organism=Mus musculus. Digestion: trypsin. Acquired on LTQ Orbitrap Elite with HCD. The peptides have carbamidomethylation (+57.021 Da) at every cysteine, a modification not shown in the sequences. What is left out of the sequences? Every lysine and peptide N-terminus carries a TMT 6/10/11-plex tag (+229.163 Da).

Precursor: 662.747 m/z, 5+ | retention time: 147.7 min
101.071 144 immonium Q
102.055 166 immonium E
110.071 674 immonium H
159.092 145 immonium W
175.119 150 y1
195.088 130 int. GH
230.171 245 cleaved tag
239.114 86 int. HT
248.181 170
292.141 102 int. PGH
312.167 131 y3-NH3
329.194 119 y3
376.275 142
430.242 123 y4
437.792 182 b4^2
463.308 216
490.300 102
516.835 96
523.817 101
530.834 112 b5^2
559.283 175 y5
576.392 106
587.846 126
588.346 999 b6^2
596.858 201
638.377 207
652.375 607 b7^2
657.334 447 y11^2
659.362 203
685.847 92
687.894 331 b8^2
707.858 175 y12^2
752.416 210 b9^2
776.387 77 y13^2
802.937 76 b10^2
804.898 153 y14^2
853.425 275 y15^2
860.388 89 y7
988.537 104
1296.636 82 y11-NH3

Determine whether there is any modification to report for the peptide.
No reportable modification.

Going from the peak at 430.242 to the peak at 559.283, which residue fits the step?
The gap comes to 129.041. The residue that fits is glutamate (E), residue mass 129.043.

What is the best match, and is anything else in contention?
KLSSWDQAETPGHTPSLRWDETPGR (99%)

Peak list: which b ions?
b4, b5, b6, b7, b8, b9 and b10.